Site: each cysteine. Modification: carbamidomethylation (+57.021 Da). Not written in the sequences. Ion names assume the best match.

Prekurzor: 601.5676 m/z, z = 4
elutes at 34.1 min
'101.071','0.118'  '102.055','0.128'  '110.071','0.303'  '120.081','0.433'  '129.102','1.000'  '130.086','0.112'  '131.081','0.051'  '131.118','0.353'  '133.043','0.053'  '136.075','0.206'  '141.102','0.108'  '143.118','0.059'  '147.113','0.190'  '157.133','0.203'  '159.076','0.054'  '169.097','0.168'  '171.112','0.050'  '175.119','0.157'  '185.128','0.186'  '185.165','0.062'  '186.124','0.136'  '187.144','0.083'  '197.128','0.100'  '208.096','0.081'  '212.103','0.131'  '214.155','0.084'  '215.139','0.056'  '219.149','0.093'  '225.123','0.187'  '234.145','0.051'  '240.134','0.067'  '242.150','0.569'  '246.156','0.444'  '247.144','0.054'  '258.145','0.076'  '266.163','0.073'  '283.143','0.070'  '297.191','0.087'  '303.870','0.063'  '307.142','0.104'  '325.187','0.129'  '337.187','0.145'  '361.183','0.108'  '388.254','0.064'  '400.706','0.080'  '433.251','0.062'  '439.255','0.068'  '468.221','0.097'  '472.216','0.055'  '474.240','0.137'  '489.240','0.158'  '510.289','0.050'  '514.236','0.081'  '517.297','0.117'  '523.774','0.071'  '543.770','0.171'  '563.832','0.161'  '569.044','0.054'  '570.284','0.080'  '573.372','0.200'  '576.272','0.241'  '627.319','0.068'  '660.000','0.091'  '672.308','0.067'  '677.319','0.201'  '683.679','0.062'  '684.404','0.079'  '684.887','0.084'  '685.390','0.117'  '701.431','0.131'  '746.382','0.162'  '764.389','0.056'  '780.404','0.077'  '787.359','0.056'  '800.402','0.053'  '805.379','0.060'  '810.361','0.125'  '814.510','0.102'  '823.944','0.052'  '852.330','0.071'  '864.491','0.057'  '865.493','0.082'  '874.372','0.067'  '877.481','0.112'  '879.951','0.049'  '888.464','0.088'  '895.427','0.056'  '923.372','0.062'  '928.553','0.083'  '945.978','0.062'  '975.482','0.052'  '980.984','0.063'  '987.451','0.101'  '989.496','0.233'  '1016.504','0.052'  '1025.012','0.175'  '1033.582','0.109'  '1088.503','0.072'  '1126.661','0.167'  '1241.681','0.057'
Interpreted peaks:
- 147.113: y(1)
- 388.254: y(3)
- 573.372: y(5)
- 701.431: y(6)
- 814.510: y(7)
- 928.553: y(8)
- 1126.661: y(10)
- 563.832: y(10)²⁺
- 1241.681: y(11)
- 685.390: y(12)²⁺
- 823.944: y(14)²⁺
- 888.464: y(15)²⁺
- 945.978: y(16)²⁺
- 989.496: y(17)²⁺
- 660.000: y(17)³⁺
- 1025.012: y(18)²⁺
- 683.679: y(18)³⁺
- 242.150: b(2)
- 129.102: y(1)-H2O
- 130.086: y(1)-NH3
- 258.145: y(2)-NH3
- 684.404: y(6)-NH3
- 879.951: y(15)-NH3²⁺
- 980.984: y(17)-NH3²⁺
- 1016.504: y(18)-NH3²⁺
- 225.123: b(2)-NH3
- 214.155: a(2)
- 101.071: Q immonium
- 102.055: E immonium
- 136.075: Y immonium
Peptide call: LQIASDENYKDPTNLQGKLQK 99%
Chemical formula: C104H171N29O36
Theoretical neutral mass: 2402.2442 Da
Mass error: -1.2 ppm
Protein's organism: Homo sapiens
Measured neutral mass: 2402.241 Da
Order not shown by the fragments: L1-Q2, N8-Y9, P12-T13, G17-K18, L19-Q20

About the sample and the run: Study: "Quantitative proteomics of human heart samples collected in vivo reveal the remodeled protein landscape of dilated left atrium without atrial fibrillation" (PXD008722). Sample origin: Homo sapiens. Sample details: material: right atrium biopsy; clinical group: mitral valve regurgitation; fraction: 4. Protease for the digest: trypsin. Data were collected with HCD fragmentation on Q Exactive.